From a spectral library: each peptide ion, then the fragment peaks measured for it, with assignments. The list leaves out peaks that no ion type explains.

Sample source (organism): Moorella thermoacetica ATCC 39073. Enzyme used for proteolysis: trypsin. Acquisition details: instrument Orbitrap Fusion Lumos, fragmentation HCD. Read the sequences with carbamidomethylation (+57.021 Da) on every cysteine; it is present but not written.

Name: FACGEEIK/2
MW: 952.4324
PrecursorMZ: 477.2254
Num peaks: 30
120.081 100 F immonium
129.102 21 y1-H2O
130.087 12 y1-NH3
133.043 15 C(cam) immonium
147.113 21 y1
159.077 3 GE-CO internal
169.061 4 GE-H2O internal
187.072 7 GE internal
191.118 60 a2
218.060 4 CG internal
219.113 20 b2
232.075 5 AC internal
259.092 4 EE internal
260.197 19 y2
298.105 7 GEE-H2O internal
316.114 13 GEE internal
347.102 16 CGE internal
359.166 3 y6-H2O²⁺
368.171 9 y6²⁺
371.231 9 y3-H2O
379.143 4 b3
389.240 8 y3
418.139 3 ACGE internal
429.201 3 GEEI internal
518.281 5 y4
575.304 34 y5
717.324 4 y6-H2O
718.306 7 y6-NH3
735.335 83 y6
806.372 56 y7
Confidence in the match: firm

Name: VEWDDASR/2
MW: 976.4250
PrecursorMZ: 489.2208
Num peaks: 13
159.092 19 W immonium
175.119 13 y1
201.124 47 a2
211.108 42 b2-H2O
229.118 18 b2
262.151 4 y2
333.188 22 y3
366.651 16 y6-NH3²⁺
448.216 28 y4
563.243 37 y5
749.323 100 y6
860.355 6 y7-H2O
878.365 28 y7
Confidence in the match: firm

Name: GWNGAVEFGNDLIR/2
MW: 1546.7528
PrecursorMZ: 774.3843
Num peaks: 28
120.081 14 F immonium
143.118 8 AV-CO internal
159.092 26 W immonium
171.113 9 AV internal
172.072 13 NG internal
175.119 38 y1
201.123 7 VE-CO internal
216.114 35 a2
228.135 7 GAV internal
229.118 7 VE internal
243.109 22 NGA internal
244.109 40 b2
288.203 6 y2
358.154 8 b3
401.288 31 y3
415.171 13 b4
469.186 11 b5-NH3
486.214 8 b5
516.315 10 y4
687.382 40 y6
834.448 73 y7
945.475 14 y8-H2O
963.491 100 y8
1062.558 91 y9
1133.599 22 y10
1190.616 43 y11
1287.646 8 y12-NH3
1304.660 23 y12
Confidence in the match: firm